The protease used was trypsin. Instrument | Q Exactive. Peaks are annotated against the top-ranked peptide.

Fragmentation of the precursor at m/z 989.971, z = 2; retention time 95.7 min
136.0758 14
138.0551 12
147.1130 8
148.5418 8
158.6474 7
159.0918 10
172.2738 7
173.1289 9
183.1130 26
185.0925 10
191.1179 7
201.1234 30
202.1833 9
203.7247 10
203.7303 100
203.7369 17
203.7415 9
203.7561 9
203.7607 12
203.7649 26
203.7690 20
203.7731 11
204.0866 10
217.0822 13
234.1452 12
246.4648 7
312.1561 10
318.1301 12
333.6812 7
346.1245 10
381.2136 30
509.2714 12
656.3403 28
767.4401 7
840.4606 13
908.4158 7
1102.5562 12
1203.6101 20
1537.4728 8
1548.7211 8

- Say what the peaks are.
  y1 (147.1130); y2 (234.1452); y3 (381.2136); y4 (509.2714); y5 (656.3403); y7 (840.4606); y9 (1102.5562); y10 (1203.6101); y13 (1548.7211); b2 (201.1234); b2-H2O (183.1130); b3-H2O (312.1561); a2 (173.1289); int(SET) (318.1301); int(TDE) (346.1245)

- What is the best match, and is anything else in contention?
  ISETTDETFDALFQFSK
Match confidence: confident, 99%
Alternatives: none close

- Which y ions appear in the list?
  y1, y2, y3, y4, y5, y7, y9, y10 and y13.

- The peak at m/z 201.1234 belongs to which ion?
  The signal at m/z 201.1234 corresponds to b2, namely the first 2 residues (IS), charge 1+.

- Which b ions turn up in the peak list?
  b2.